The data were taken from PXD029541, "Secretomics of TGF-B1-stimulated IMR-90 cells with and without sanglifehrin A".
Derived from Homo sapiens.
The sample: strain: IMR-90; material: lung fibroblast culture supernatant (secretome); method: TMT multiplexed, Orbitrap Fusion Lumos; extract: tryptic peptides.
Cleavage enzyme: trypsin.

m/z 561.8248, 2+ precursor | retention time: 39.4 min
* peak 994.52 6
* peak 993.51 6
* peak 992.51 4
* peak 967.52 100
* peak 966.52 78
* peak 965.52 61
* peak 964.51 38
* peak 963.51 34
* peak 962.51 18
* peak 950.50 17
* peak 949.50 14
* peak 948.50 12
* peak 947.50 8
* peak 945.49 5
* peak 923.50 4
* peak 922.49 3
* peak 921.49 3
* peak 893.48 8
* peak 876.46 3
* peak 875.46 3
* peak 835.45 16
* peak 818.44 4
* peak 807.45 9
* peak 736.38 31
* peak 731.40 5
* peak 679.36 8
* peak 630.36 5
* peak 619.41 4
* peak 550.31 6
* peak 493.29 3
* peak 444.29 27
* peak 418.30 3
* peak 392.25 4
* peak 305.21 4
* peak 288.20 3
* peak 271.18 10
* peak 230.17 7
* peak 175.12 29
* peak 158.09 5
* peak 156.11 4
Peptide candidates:
1. (+304.21)-STGEGVIR 99%
Formula: C41[13C]7H84N12[15N]2O16
Intensity explained: 27%
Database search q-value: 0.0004
Order not fixed by the main ion series: none
Labelled peaks: {"y1-NH3": 158.09, "y1": 175.12, "y2-NH3": 271.18, "y2": 288.20, "tag ion": 305.21, "b1": 392.25, "y4": 444.29, "b2": 493.29, "b3": 550.31, "y6": 630.36, "b4": 679.36, "y7": 731.40, "b5": 736.38, "a6": 807.45, "b6": 835.45}